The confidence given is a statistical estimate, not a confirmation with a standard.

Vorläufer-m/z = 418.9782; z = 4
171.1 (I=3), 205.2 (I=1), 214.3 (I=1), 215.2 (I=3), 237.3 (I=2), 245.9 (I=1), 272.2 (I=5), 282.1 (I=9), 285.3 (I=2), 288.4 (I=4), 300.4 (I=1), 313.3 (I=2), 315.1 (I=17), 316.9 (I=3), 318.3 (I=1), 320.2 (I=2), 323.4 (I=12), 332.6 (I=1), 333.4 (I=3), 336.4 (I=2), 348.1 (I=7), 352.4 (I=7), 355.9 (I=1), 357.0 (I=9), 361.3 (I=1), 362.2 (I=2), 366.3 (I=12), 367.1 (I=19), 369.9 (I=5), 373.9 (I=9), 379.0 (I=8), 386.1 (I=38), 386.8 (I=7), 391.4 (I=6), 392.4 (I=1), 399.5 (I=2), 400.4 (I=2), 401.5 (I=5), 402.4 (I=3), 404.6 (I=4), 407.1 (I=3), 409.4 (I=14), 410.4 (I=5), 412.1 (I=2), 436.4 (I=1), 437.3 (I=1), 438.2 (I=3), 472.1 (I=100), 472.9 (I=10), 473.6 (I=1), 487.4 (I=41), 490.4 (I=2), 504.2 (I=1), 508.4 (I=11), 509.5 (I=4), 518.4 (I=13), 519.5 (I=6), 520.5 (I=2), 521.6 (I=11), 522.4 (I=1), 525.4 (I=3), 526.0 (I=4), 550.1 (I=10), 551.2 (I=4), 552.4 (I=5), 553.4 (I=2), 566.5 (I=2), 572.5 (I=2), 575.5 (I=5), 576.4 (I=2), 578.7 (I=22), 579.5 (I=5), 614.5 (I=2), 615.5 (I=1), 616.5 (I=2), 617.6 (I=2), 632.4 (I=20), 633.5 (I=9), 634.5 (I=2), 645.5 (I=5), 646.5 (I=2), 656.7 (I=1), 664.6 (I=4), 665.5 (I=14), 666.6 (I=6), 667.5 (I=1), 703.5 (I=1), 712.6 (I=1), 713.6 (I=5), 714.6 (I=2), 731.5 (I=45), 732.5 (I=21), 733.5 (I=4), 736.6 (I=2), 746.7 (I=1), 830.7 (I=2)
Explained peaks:
* 272.2 = y2
* 409.4 = y3
* 508.4 = y4
* 645.5 = y5
* 323.4 = y5²⁺
* 373.9 = y6²⁺
* 472.1 = y8²⁺
* 315.1 = y8³⁺
* 521.6 = y9²⁺
* 550.1 = y10²⁺
* 578.7 = y11²⁺
* 386.1 = y11³⁺
* 487.4 = y14³⁺
* 215.2 = b2
* 362.2 = b3
* 518.4 = b5
* 575.5 = b6
* 632.4 = b7
* 731.5 = b8
* 366.3 = b8²⁺
* 410.4 = y3+i
* 509.5 = y4+i
* 576.4 = b6+i
* 633.5 = b7+i
* 646.5 = y5+i
* 732.5 = b8+i
Proposed peptide: VDFGVGGVVPTHVHPR (99%)
Precursor mass error: -0.5 ppm | Cleavages seen: 11 of 15 | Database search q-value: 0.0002 | Taxon: Selaginella moellendorffii | Residues the ladder does not order: V1-D2, G4-V5, V9-P10, P15-R16

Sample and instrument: The biological material was derived from Selaginella moellendorffii. Recorded for this sample: run type: fraction series; material: green tissue; extract: native protein extract, size exclusion chromatography; fraction: SEC fraction 23. Cleaved with trypsin. Acquisition instrument: Orbitrap Fusion Lumos. Low-resolution MS/MS; allow 0.5 m/z on fragment masses.